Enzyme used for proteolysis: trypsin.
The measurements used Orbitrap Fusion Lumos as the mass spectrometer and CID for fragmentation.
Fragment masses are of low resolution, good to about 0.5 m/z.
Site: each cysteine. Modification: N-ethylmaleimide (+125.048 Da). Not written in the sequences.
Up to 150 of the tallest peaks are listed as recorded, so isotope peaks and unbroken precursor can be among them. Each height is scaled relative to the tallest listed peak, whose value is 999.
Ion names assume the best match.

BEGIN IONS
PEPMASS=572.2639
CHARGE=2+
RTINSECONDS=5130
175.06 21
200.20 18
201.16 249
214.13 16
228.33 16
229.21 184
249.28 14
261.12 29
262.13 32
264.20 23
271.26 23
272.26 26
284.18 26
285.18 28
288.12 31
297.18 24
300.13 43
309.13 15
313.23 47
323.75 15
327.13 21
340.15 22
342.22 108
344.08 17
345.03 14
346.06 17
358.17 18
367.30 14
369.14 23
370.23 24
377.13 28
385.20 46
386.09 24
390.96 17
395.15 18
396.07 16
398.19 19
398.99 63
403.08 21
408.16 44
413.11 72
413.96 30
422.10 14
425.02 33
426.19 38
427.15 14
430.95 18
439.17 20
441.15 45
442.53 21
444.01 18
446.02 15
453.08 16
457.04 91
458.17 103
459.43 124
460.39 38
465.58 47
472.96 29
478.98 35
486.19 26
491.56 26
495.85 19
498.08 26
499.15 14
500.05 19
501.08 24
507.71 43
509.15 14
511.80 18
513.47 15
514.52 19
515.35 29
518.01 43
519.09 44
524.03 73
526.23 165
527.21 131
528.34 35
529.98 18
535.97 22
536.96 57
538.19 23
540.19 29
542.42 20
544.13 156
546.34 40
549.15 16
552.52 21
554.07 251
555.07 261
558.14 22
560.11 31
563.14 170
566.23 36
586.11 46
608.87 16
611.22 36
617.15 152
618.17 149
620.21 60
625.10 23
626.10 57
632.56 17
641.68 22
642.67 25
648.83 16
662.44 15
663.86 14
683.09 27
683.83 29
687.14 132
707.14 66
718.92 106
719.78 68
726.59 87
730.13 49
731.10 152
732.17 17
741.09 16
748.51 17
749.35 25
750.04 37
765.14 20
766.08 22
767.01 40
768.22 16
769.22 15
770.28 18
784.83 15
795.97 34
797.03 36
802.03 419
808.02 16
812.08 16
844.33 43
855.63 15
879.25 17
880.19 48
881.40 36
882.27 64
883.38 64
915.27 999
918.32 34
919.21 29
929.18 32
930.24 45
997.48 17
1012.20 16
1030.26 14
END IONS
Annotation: [(262.13, "y2 +DK"), (377.13, "y3 +D"), (524.03, "y4 +F"), (687.14, "y5 +Y"), (802.03, "y6 +D"), (915.27, "y7 +L"), (458.17, "y7²⁺"), (229.21, "b2 +DI"), (342.22, "b3 +L"), (457.04, "b4 +D"), (620.21, "b5 +Y"), (882.27, "b7 +FD"), (201.16, "a2"), (563.14, "precursor-H2O²⁺")]
Leading candidate: DILDYFDDK
Match confidence: almost certain, 99%
Monoisotopic mass: 1142.5132 Da | Precursor error: +0.1 ppm | Observed mass: 1142.513 Da